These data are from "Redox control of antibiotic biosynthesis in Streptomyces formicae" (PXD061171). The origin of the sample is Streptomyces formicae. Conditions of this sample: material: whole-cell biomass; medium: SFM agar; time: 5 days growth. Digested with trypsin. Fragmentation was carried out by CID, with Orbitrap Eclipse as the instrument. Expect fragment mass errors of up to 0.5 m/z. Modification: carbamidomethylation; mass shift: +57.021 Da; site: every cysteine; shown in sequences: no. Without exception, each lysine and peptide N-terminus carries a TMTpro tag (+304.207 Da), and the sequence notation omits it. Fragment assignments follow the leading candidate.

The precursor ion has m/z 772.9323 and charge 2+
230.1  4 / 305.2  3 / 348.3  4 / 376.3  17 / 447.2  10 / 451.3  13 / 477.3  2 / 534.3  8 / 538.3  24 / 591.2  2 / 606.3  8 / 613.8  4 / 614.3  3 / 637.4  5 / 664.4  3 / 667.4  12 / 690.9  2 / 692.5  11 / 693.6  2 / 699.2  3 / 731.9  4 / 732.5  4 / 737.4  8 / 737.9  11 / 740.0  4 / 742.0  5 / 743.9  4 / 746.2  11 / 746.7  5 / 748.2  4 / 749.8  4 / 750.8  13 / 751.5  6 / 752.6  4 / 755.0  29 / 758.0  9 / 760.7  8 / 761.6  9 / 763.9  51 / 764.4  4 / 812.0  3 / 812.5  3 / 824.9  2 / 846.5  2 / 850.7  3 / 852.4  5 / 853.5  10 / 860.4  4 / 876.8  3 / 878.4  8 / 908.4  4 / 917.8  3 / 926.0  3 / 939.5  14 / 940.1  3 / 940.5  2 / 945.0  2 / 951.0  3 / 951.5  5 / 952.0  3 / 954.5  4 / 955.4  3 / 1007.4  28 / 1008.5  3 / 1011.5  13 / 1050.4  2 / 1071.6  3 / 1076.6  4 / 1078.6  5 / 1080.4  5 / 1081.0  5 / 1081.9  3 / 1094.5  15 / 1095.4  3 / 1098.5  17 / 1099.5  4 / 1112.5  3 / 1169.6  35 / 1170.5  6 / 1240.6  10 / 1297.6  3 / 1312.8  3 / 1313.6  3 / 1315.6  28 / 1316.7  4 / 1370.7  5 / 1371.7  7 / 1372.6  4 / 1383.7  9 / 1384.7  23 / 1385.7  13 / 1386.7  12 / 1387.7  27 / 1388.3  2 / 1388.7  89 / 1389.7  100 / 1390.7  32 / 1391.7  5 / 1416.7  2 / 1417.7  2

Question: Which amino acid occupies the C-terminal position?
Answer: Lysine, written K.

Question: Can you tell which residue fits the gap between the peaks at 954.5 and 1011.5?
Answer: gap=57.0; residue=glycine (G); residue mass=57.0

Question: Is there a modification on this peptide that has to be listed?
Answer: None to report.

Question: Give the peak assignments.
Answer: 451.3 [y1 +K] | 538.3 [y2 +S] | 667.4 [y3 +E] | 853.5 [y4 +W] | 954.5 [y5 +T] | 1011.5 [y6 +G] | 1098.5 [y7 +S] | 1169.6 [y8 +A] | 376.3 [b1 +A] | 447.2 [b2 +A] | 534.3 [b3 +S] | 692.5 [b5 +GT] | 878.4 [b6 +W] | 1007.4 [b7 +E] | 1094.5 [b8 +S] | 860.4 [b6-H2O] | 1076.6 [b8-H2O] | 348.3 [a1] | 664.4 [a5] | 763.9 [precursor-H2O++] | 693.6 [b5 isotope] | 955.4 [y5 isotope] | 1008.5 [b7 isotope] | 1095.4 [b8 isotope] | 1099.5 [y7 isotope] | 1170.5 [y8 isotope]

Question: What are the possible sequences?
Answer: AASGTWESK (confidence 99%)

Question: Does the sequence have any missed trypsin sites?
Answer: Missed cleavages: none.

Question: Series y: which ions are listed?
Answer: y1, y2, y3, y4, y5, y6, y7 and y8.